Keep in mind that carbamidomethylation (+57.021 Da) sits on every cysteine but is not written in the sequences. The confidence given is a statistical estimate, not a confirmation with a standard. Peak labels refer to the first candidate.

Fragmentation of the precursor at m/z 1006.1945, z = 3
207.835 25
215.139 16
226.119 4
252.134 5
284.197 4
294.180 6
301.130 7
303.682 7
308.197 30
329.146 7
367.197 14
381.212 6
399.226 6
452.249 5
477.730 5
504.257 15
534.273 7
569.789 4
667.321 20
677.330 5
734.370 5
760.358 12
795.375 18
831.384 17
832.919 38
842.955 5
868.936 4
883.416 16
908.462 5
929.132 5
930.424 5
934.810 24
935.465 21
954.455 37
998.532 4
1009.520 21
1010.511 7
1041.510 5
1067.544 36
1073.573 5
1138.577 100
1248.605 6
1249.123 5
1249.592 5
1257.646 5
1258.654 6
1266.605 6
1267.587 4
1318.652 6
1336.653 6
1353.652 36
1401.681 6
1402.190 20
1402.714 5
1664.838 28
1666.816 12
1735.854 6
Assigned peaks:
ion	m/z
y(14)^2	832.919
y(11)	1353.652
int LPP	308.197
y(14)	1664.838
y(25)^3	934.810
y(8)	1009.520
y(25)^2 M+1	1402.190
y(5)	667.321
y(6)	795.375
b(2)	215.139
y(4)	504.257
y(3)	367.197
b(3)-H2O	294.180
y(10)	1266.605
y(25)^2	1401.681
y(15)	1735.854
int PTIS	399.226
y(10)-H2O	1248.605
y(7)	908.462
y(11)^2	677.330
y(10)-NH3	1249.592
a(3)	284.197
y(9)^2	569.789
Top candidate: TLPPLPYAEDALAPTISQETIQYHYGK
Confidence in the match: 0.90
Precursor error: +12.8 ppm; Intensity explained: 45%; Cleavages seen: 12 of 26; Neutral mass: 3015.562 Da; Residues the ladder does not order: T1-L2, P3-L12, P14-I16, Y25-K27

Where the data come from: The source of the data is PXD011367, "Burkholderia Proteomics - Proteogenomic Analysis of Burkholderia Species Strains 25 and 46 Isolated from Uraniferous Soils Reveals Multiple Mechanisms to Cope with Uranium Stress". Taxon: Burkholderia sp. H5.7(2011). Recorded for this sample: strain: SRS-46; genome: SAMN08567954; material: cells; treatment: uranyl nitrate; dose: 1000 µM uranium; time: 1 day; medium: 4 M medium with 0.04% yeast extract. Digestion was done with trypsin. Spectrometer: Q Exactive.